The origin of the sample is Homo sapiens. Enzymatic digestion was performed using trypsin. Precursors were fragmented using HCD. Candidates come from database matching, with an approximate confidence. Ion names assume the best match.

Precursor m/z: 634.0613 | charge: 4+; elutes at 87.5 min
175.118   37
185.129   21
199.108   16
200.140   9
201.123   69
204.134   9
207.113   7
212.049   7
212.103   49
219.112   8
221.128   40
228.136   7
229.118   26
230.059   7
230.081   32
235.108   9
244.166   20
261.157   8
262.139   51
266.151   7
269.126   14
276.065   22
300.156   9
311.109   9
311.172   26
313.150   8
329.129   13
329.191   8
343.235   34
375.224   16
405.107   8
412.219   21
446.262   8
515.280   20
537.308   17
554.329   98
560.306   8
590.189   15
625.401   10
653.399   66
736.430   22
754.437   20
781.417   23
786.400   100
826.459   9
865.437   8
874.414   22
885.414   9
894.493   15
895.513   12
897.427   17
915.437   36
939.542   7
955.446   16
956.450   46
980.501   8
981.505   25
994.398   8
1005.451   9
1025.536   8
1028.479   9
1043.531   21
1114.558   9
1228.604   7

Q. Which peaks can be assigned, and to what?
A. 185.13 [internal-AL]; 199.11 [internal-TP]; 200.14 [internal-AK]; 201.12 [internal-VT]; 212.10 [internal-PN]; 229.12 [internal-LD]; 262.14 [y2+]; 276.07 [internal-C[Carbamidomethyl]D]; 300.16 [internal-ALD]; 311.17 [internal-PNV]; 313.15 [internal-TPN]; 343.24 [b3+]; 375.22 [y3+]; 405.11 [internal-C[Carbamidomethyl]DE]; 412.22 [internal-TPNV]; 446.26 [y4+]; 537.31 [b5-NH3+]; 554.33 [b5+]; 560.31 [y5+]; 625.40 [a6+]; 653.40 [b6+]; 736.43 [b7-H2O+]; 754.44 [b7+]; 786.40 [y7+]; 874.41 [b15++]; 897.43 [y8-H2O+]; 915.44 [y8+]; 1025.54 [y9-H2O+]; 1043.53 [y9+]; 1114.56 [y10+]; 1228.60 [y11+]

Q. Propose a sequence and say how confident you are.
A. KITPNVTFC[Carbamidomethyl]DENAKEPENALDK
Match probability: 99%